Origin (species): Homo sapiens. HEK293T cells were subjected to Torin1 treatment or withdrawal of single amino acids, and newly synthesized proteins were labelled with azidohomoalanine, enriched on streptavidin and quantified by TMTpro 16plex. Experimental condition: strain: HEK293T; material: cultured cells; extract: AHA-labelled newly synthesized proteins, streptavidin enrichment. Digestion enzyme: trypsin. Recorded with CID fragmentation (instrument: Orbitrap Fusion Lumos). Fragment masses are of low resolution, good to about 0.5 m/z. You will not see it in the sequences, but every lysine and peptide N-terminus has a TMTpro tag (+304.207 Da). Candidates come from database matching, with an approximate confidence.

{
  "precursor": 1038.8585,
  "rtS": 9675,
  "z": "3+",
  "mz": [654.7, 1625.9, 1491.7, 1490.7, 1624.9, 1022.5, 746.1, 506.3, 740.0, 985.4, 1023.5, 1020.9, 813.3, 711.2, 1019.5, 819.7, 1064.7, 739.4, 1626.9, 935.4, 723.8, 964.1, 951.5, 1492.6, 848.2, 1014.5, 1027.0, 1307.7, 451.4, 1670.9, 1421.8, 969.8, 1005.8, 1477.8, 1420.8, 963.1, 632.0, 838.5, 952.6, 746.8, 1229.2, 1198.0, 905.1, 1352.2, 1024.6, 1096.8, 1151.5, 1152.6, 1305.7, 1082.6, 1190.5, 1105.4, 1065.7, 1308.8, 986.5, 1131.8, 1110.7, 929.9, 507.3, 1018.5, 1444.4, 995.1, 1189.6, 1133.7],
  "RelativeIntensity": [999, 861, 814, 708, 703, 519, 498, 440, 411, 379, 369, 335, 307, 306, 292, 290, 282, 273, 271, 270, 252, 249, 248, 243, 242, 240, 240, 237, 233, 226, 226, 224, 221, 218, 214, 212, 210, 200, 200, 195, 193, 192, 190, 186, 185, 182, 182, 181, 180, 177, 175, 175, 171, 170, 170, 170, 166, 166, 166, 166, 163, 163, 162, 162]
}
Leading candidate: AGIYEILNELGFPELESGEDQPFSR (prob. 90%)
Calculated monoisotopic mass: 3113.5518 Da; Bond coverage: 11 of 24; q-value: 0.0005; From protein: Paladin (PALD1, Q9ULE6); Position in protein: 811-835; Neutral mass: 3113.554 Da; Stretches of unproven order: A1-E5, N8-E9, P13-L15, G18-Q21, P22-R25
Ions assigned:
| m/z | ion |
|---|---|
| 506.3 | y4 |
| 935.4 | y8 |
| 1022.5 | y9 |
| 1151.5 | y10 |
| 1490.7 | y13 |
| 746.1 | y13++ |
| 819.7 | y14++ |
| 848.2 | y15++ |
| 1082.6 | y19++ |
| 838.5 | b5 |
| 951.5 | b6 |
| 1064.7 | b7 |
| 1307.7 | b9 |
| 1420.8 | b10 |
| 1477.8 | b11 |
| 1624.9 | b12 |
| 813.3 | b12++ |
| 507.3 | y4 13C |
| 1023.5 | y9 13C |
| 1065.7 | b7 13C |
| 1308.8 | b9 13C |
| 1421.8 | b10 13C |
| 1491.7 | y13 13C |
| 1625.9 | b12 13C |